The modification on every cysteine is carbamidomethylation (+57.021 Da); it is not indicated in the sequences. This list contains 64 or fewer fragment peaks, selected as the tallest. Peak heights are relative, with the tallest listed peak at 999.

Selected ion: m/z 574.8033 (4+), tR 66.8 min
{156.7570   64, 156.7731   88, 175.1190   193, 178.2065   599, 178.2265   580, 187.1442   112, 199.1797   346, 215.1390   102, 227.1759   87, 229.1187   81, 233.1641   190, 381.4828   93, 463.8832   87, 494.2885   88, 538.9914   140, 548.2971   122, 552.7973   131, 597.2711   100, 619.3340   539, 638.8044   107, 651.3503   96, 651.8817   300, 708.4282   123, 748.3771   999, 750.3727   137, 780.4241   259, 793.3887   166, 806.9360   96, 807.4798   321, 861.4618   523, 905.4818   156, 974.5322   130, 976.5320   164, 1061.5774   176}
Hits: {"ILEAHQNVAQMSLIEAK[GG]MR": 0.99}
PTMs: a diglycine remnant of ubiquitin on K17; Chemical formula: C97H166N30O30S2; Bond coverage: 9 of 18; Source protein: Fermitin family homolog 2 (FERMT2, Q96AC1); Taxon: Homo sapiens
Matched peaks:
{156.7570   64 none, 156.7731   88 none, 175.1190   193 y1, 178.2065   599 none, 178.2265   580 none, 187.1442   112 none, 199.1797   346 a2, 215.1390   102 none, 227.1759   87 b2, 229.1187   81 none, 233.1641   190 none, 381.4828   93 none, 463.8832   87 none, 494.2885   88 none, 538.9914   140 none, 548.2971   122 y3, 552.7973   131 b10(2+), 597.2711   100 none, 619.3340   539 y4, 638.8044   107 none, 651.3503   96 none, 651.8817   300 none, 708.4282   123 none, 748.3771   999 y5, 750.3727   137 none, 780.4241   259 none, 793.3887   166 none, 806.9360   96 none, 807.4798   321 none, 861.4618   523 y6, 905.4818   156 b8, 974.5322   130 none, 976.5320   164 none, 1061.5774   176 y8}

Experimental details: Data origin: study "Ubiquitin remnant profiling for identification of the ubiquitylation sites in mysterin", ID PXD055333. The sample is from Homo sapiens. Sample details: strain: HEK293T; material: cells; genotype: mysterin RING finger mutant (H4014N) overexpression; extract: K-ε-GG ubiquitin remnant peptide enrichment. Protease: trypsin. The measurements used Orbitrap Fusion Lumos as the mass spectrometer and HCD for fragmentation.